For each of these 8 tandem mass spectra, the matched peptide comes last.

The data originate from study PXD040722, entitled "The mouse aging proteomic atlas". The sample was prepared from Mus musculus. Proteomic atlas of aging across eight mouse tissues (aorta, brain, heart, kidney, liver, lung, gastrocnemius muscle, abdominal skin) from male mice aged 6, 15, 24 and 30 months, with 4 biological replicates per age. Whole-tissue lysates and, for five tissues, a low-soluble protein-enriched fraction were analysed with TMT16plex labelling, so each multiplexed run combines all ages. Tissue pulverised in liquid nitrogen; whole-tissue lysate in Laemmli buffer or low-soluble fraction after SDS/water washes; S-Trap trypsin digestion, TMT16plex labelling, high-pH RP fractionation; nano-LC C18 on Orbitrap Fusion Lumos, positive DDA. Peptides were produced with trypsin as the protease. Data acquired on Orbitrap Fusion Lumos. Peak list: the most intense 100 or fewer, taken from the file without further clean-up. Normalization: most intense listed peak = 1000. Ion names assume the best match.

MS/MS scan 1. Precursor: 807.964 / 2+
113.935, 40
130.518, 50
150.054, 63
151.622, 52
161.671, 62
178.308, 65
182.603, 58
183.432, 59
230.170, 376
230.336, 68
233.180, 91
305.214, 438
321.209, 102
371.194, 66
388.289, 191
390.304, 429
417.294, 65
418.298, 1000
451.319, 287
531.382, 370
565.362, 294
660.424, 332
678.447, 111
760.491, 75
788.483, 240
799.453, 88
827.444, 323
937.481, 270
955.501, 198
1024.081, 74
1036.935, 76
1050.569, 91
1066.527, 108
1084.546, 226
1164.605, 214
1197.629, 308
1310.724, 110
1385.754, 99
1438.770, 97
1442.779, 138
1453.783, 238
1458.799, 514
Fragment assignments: 451.319 [y1 +K[+304.2071]], 565.362 [y2 +N], 678.447 [y3 +L], 827.444 [y4 +C[+45.9877]], 955.501 [y5 +Q], 1084.546 [y6 +E], 1197.629 [y7 +I], 418.298 [b1 +[+304.2071]-I], 531.382 [b2 +I], 660.424 [b3 +E], 788.483 [b4 +Q], 937.481 [b5 +C[+45.9877]], 1050.569 [b6 +L], 1164.605 [b7 +N], 1066.527 [y6-H2O], 390.304 [a1], 760.491 [a4], 799.453 [precursor-NH3(2+)], 371.194 [int. IEQ], 305.214 [cleaved tag]
Ranked matches:
* [+304.2071]-IIEQC[+45.9877]LNK[+304.2071] 90%
Protein: NADH dehydrogenase [ubiquinone] iron-sulfur protein 2, mitochondrial (Ndufs2, Q91WD5) | Neutral mass: 1613.913 Da

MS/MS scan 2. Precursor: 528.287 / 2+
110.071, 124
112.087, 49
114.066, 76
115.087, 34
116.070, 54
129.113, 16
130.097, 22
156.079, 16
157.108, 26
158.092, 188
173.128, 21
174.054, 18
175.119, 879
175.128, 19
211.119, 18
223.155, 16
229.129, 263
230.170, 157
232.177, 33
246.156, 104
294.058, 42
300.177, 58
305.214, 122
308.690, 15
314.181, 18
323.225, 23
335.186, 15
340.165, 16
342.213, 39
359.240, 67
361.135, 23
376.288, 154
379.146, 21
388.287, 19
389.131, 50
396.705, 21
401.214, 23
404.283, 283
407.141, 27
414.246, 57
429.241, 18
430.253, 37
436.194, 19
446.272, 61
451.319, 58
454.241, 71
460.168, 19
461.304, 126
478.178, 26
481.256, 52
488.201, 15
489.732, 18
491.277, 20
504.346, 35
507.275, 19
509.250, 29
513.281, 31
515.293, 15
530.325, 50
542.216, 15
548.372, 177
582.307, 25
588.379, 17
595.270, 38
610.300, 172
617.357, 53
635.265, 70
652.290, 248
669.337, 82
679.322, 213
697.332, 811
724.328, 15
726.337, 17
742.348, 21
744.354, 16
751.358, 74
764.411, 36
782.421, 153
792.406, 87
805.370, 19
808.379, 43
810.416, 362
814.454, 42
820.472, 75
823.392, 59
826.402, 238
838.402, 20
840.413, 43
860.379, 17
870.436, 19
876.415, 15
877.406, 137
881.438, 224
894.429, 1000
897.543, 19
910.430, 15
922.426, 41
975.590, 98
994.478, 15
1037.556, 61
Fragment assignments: 175.119 [y1 +R], 246.156 [y2 +A], 359.240 [y3 +I], 446.272 [y4 +S], 595.270 [y5 +C[+45.9877]], 652.290 [y6 +G], 404.283 [b1 +[+304.2071]-V], 461.304 [b2 +G], 610.300 [b3 +C[+45.9877]], 697.332 [b4 +S], 810.416 [b5 +I], 157.108 [y1-H2O], 158.092 [y1-NH3], 229.129 [y2-NH3], 342.213 [y3-NH3], 429.241 [y4-NH3], 635.265 [y6-NH3], 679.322 [b4-H2O], 792.406 [b5-H2O], 376.288 [a1], 582.307 [a3], 669.337 [a4], 782.421 [a5], 294.058 [int. GC[+45.9877]S], 407.141 [int. GC[+45.9877]SI], 112.087 [imm. R-NH3], 129.113 [imm. R], 305.214 [cleaved tag]
Ranked matches:
* [+304.2071]-VGC[+45.9877]SIAR 90%
Protein: Large ribosomal subunit protein uL3-like (Rpl3l, E9PWZ3) | Neutral mass: 1054.559 Da

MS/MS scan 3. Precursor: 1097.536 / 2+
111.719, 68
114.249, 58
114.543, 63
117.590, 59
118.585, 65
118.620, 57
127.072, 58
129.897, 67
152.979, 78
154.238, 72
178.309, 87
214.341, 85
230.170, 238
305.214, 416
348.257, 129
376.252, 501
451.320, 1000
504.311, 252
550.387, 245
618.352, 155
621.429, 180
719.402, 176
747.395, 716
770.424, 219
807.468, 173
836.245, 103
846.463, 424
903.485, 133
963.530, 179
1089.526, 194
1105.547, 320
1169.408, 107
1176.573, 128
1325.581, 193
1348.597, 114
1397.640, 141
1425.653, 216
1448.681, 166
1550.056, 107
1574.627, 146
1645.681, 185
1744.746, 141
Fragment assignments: 451.320 [y1 +K[+304.2071]], 550.387 [y2 +V], 621.429 [y3 +A], 770.424 [y4 +C[+45.9877]], 1089.526 [y7 +AC[+45.9877]V], 1348.597 [y10 +GSD], 376.252 [b1 +[+304.2071]-A], 504.311 [b2 +Q], 618.352 [b3 +N], 747.395 [b4 +E], 846.463 [b5 +V], 903.485 [b6 +G], 1105.547 [b8 +SD], 1176.573 [b9 +A], 1325.581 [b10 +C[+45.9877]], 348.257 [a1], 719.402 [a4], 305.214 [cleaved tag]
Ranked matches:
* [+304.2071]-AQNEVGSDAC[+45.9877]VC[+45.9877]AVK[+304.2071] 90%
Protein: Titin (Ttn, A2ASS6) | Neutral mass: 2193.057 Da

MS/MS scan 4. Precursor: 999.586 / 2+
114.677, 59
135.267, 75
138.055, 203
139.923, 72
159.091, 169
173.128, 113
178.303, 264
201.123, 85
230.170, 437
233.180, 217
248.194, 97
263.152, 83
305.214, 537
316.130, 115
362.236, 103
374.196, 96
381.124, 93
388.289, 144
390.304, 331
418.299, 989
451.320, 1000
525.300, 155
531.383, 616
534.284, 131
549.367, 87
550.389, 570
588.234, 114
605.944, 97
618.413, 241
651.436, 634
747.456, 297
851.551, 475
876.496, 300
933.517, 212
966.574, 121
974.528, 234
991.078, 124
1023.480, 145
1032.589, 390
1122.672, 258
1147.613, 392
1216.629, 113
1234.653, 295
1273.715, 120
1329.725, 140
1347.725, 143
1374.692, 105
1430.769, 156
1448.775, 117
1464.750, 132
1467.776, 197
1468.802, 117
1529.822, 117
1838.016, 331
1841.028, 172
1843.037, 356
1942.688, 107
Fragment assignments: 451.320 [y1 +K[+304.2071]], 550.389 [y2 +V], 651.436 [y3 +T], 851.551 [y5 +SL], 966.574 [y6 +D], 1122.672 [y8 +GV], 1467.776 [y11 +SEE], 418.299 [b1 +[+304.2071]-L], 531.383 [b2 +I], 618.413 [b3 +S], 747.456 [b4 +E], 876.496 [b5 +E], 933.517 [b6 +G], 1032.589 [b7 +V], 1147.613 [b8 +D], 1234.653 [b9 +S], 1347.725 [b10 +L], 1448.775 [b11 +T], 1216.629 [b9-H2O], 1329.725 [b10-H2O], 1430.769 [b11-H2O], 1529.822 [b12-H2O], 390.304 [a1], 991.078 [precursor-NH3(2+)], 173.128 [int. IS-CO], 201.123 [int. IS], 305.214 [cleaved tag]
Ranked matches:
* [+304.2071]-LISEEGVDSLTVK[+304.2071] 99%
Protein: Mitochondrial proton/calcium exchanger protein (Letm1, Q9Z2I0) | Neutral mass: 1997.157 Da | Stretches of unproven order: none

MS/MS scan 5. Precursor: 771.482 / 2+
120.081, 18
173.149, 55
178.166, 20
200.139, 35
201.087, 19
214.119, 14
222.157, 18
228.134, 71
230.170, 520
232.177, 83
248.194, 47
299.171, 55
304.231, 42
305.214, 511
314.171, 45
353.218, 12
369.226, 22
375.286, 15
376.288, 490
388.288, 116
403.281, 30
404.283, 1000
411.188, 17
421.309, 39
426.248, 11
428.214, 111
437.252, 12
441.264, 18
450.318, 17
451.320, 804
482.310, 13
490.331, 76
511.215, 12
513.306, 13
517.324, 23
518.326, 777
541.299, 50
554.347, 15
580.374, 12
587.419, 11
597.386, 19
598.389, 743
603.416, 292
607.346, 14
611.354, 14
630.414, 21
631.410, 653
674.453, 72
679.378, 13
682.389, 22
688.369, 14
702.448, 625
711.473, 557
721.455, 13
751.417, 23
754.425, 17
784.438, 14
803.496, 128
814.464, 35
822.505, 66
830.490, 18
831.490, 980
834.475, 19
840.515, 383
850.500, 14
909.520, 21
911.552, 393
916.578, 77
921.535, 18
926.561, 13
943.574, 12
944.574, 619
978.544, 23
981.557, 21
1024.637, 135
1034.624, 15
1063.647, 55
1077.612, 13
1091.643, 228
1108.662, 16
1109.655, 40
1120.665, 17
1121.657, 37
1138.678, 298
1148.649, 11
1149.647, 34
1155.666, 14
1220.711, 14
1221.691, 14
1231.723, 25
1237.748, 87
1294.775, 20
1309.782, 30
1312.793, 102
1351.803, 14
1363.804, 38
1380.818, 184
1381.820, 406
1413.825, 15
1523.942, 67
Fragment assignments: 451.320 [y1 +K[+304.2071]], 598.389 [y2 +F], 711.473 [y3 +L], 840.515 [y4 +E], 911.552 [y5 +A], 1024.637 [y6 +L], 1138.678 [y7 +N], 404.283 [b1 +[+304.2071]-V], 518.326 [b2 +N], 631.410 [b3 +L], 702.448 [b4 +A], 831.490 [b5 +E], 944.574 [b6 +L], 1091.643 [b7 +F], 580.374 [y2-H2O], 822.505 [y4-H2O], 1120.665 [y7-H2O], 1121.657 [y7-NH3], 814.464 [b5-NH3], 926.561 [b6-H2O], 376.288 [a1], 490.331 [a2], 603.416 [a3], 674.453 [a4], 803.496 [a5], 916.578 [a6], 1063.647 [a7], 200.139 [int. NL-CO], 201.087 [int. AE], 228.134 [int. NL], 299.171 [int. NLA], 314.171 [int. LAE], 428.214 [int. NLAE], 120.081 [imm. F], 305.214 [cleaved tag]
Ranked matches:
* [+304.2071]-VNLAELFK[+304.2071] 99%
Protein: Peroxiredoxin-5, mitochondrial (Prdx5, P99029) | Neutral mass: 1540.949 Da | Stretches of unproven order: none

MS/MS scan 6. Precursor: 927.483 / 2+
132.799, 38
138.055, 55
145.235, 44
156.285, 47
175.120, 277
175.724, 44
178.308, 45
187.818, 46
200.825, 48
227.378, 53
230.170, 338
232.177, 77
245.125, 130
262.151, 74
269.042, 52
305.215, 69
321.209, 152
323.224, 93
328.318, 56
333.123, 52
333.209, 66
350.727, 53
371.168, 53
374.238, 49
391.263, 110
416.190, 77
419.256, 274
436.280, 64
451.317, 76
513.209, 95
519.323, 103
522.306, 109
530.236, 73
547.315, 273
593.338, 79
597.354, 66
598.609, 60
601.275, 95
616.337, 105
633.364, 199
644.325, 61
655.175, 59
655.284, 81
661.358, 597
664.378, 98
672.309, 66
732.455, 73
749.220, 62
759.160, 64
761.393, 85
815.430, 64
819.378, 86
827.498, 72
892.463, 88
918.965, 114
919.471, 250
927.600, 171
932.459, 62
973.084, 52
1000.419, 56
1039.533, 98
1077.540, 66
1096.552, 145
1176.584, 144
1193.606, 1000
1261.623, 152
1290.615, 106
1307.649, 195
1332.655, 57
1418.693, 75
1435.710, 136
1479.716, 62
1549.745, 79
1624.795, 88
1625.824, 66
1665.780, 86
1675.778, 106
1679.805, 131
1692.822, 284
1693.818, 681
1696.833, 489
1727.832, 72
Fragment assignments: 175.120 [y1 +R], 262.151 [y2 +S], 522.306 [y4 +FI], 593.338 [y5 +A], 664.378 [y6 +A], 892.463 [y8 +NN], 1039.533 [y9 +F], 1096.552 [y10 +G], 1193.606 [y11 +P], 1307.649 [y12 +N], 1435.710 [y13 +Q], 419.256 [b1 +[+304.2071]-N], 547.315 [b2 +Q], 661.358 [b3 +N], 815.430 [b5 +PG], 1261.623 [b9], 1332.655 [b10 +A], 1479.716 [b11 +F], 245.125 [y2-NH3], 761.393 [y7-NH3], 1176.584 [y11-NH3], 1290.615 [y12-NH3], 391.263 [a1], 519.323 [a2], 633.364 [a3], 918.965 [precursor-NH3(2+)], 371.168 [int. NNAA], 416.190 [int. NPGF], 530.236 [int. PGFNN], 601.275 [int. PGFNNA], 305.215 [cleaved tag]
Ranked matches:
* [+304.2071]-NQNPGFNNAAFISR 99%
Protein: GDP-Man:Man(3)GlcNAc(2)-PP-Dol alpha-1,2-mannosyltransferase (Alg11, Q3TZM9) | Neutral mass: 1852.951 Da | Stretches of unproven order: none

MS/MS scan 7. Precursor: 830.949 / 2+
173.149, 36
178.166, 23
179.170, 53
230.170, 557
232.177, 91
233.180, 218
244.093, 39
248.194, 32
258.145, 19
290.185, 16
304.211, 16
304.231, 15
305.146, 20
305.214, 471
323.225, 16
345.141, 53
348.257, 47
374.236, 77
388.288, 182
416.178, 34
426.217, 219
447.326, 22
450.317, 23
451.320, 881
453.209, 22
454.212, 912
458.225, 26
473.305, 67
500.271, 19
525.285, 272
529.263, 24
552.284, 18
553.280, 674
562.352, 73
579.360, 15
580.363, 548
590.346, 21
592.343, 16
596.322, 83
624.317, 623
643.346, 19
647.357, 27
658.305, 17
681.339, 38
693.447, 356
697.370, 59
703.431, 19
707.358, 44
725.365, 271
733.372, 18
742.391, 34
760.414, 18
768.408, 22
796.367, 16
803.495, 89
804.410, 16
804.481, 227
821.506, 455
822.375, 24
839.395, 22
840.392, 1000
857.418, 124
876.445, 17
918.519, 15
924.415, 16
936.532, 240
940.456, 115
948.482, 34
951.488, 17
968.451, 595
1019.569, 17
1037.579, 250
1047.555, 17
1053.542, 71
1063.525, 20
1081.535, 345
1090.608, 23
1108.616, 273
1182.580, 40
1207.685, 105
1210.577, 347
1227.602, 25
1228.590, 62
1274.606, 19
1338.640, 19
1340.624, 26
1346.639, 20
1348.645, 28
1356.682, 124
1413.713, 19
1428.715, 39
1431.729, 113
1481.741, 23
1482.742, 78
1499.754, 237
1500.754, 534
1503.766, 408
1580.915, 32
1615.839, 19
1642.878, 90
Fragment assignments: 451.320 [y1 +K[+304.2071]], 580.363 [y2 +E], 693.447 [y3 +L], 821.506 [y4 +Q], 936.532 [y5 +D], 1037.579 [y6 +T], 1108.616 [y7 +A], 1207.685 [y8 +V], 454.212 [b1 +[+304.2071]-C[+45.9877]], 553.280 [b2 +V], 624.317 [b3 +A], 725.365 [b4 +T], 840.392 [b5 +D], 968.451 [b6 +Q], 1081.535 [b7 +L], 1210.577 [b8 +E], 562.352 [y2-H2O], 803.495 [y4-H2O], 804.481 [y4-NH3], 918.519 [y5-H2O], 1019.569 [y6-H2O], 1090.608 [y7-H2O], 707.358 [b4-H2O], 822.375 [b5-H2O], 1063.525 [b7-H2O], 426.217 [a1], 525.285 [a2], 596.322 [a3], 697.370 [a4], 940.456 [a6], 1053.542 [a7], 1182.580 [a8], 244.093 [int. DQ], 345.141 [int. TDQ], 416.178 [int. ATDQ], 458.225 [int. TDQL], 305.214 [cleaved tag]
Ranked matches:
* [+304.2071]-C[+45.9877]VATDQLEK[+304.2071] 90%
Neutral mass: 1659.883 Da

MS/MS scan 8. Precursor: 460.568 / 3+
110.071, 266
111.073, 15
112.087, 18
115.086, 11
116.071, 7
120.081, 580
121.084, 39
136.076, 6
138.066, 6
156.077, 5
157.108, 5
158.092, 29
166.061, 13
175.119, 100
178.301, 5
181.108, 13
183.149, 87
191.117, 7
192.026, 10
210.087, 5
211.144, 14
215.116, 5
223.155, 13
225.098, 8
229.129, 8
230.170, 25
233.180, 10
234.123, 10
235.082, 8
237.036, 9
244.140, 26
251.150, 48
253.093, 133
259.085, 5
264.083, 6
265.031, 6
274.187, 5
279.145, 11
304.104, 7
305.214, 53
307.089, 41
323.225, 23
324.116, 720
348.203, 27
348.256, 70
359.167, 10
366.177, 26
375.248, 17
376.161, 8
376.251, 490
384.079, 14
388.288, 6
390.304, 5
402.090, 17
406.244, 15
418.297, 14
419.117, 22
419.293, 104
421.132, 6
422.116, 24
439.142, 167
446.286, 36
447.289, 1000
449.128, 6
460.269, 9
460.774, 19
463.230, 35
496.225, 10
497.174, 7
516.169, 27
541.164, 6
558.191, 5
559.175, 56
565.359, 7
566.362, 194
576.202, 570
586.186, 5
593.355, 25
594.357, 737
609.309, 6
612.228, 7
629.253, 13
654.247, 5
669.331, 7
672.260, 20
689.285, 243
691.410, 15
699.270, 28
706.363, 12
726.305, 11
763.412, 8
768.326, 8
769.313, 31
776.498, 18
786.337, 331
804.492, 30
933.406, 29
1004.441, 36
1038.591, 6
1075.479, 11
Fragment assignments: 175.119 [y1 +R], 324.116 [y2 +C[+45.9877]], 439.142 [y3 +D], 576.202 [y4 +H], 689.285 [y5 +L], 786.337 [y6 +P], 933.406 [y7 +F], 1004.441 [y8 +A], 376.251 [b1 +[+304.2071]-A], 447.289 [b2 +A], 594.357 [b3 +F], 691.410 [b4 +P], 804.492 [b5 +L], 157.108 [y1-H2O], 158.092 [y1-NH3], 307.089 [y2-NH3], 421.132 [y3-H2O], 422.116 [y3-NH3], 558.191 [y4-H2O], 559.175 [y4-NH3], 672.260 [y5-NH3], 768.326 [y6-H2O], 769.313 [y6-NH3], 348.256 [a1], 419.293 [a2], 566.362 [a3], 776.498 [a5], 183.149 [int. PL-CO], 211.144 [int. PL], 223.155 [int. LH-CO], 225.098 [int. HD-CO], 237.036 [int. DC[+45.9877]-CO], 251.150 [int. LH], 253.093 [int. HD], 265.031 [int. DC[+45.9877]], 348.203 [int. PLH], 366.177 [int. LHD], 402.090 [int. HDC[+45.9877]], 463.230 [int. PLHD], 612.228 [int. PLHDC[+45.9877]], 110.071 [imm. H], 112.087 [imm. R-NH3], 120.081 [imm. F], 305.214 [cleaved tag], 111.073 [imm. H M+1], 121.084 [imm. F M+1]
Ranked matches:
* [+304.2071]-AAFPLHDC[+45.9877]R 90%
Protein: Anoctamin-6 (Ano6, Q6P9J9) | Neutral mass: 1378.682 Da